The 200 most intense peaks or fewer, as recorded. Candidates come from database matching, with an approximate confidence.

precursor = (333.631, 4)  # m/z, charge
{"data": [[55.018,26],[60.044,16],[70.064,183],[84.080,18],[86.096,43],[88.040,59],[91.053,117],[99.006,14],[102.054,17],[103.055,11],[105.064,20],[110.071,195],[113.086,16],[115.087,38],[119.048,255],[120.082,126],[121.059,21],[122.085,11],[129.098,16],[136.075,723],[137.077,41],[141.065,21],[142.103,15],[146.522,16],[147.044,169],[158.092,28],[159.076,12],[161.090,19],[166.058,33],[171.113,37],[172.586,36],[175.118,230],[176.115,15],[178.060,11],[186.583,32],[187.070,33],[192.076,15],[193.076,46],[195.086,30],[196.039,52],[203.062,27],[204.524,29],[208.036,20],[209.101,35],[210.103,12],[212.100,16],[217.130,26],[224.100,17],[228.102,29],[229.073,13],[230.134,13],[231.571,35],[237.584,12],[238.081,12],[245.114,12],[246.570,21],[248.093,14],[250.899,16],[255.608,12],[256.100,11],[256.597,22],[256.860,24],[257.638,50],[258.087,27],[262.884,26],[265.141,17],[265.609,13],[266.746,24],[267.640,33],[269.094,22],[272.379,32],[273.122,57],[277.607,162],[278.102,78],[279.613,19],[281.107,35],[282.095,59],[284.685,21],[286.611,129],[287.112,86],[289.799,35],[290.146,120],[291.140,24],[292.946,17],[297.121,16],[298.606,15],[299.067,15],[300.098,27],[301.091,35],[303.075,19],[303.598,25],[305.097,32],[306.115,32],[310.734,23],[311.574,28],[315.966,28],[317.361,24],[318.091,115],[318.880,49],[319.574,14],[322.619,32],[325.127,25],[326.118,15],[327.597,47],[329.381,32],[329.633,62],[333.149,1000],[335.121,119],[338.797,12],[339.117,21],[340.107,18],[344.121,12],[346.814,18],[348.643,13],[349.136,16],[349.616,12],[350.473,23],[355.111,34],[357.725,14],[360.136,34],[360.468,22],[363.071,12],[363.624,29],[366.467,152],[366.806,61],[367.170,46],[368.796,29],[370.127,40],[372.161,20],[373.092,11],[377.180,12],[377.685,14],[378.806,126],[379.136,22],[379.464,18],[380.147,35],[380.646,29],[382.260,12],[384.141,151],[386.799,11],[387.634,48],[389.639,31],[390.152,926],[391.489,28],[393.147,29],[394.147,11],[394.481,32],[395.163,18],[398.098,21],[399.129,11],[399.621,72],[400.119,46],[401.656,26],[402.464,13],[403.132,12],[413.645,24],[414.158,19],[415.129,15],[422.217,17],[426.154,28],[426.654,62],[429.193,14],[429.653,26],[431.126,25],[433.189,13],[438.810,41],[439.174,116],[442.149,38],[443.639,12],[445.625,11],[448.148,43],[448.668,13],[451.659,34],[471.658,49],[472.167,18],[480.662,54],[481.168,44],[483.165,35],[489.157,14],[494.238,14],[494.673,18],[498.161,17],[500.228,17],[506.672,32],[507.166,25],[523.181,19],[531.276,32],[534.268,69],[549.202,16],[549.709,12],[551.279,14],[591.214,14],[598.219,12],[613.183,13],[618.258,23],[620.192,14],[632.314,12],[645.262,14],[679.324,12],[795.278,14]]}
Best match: YAHGESDPFDR + a calcium ion in place of two protons (+37.947 Da) (site open) (prob. 90%)
Protein match: 4Fe-4S dicluster domain-containing protein (hdrD, I3R150) | Taxon: Haloferax mediterranei | Measured neutral mass: 1330.495 Da
Identified fragments: 60.044 [Imm-S], 70.064 [Imm-P], 88.040 [Imm-D], 102.054 [Imm-E], 110.071 [Imm-H], 120.082 [Imm-F], 136.075 [Imm-Y], 137.077 [Imm-Y iso1], 158.092 [y1-NH3+], 159.076 [internal GE-CO], 175.118 [y1+], 187.070 [internal GE], 195.086 [internal HG], 267.640 [y4++], 273.122 [y2-NH3+], 290.146 [y2+], 344.121 [y5++], 366.467 [y9+++], 372.161 [b3+], 387.634 [y6++], 390.152 [y10+++], 399.621 [b7++], 400.119 [b7++ iso1], 429.193 [b4+], 448.148 [b8++], 471.658 [y8-H2O++], 472.167 [y8-NH3++], 534.268 [y4+], 549.202 [y9++], 645.262 [b6+]

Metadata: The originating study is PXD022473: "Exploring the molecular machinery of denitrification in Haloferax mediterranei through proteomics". The analysed material came from Haloferax mediterranei ATCC 33500. The sample: strain: R-4 (ATCC 33500); material: membrane fraction (detergent micelles); genotype: wild type; treatment: anaerobic with 50 mM nitrate (denitrifying); time: 6 days anaerobic incubation; medium: 20% salt water with 0.5% yeast extract; extract: Triton X-100 solubilised membrane proteins; method: reversed-phase peptide LC, positive ESI QTOF, Auto MS/MS. The proteins had been digested by trypsin. Fragmentation method: CID.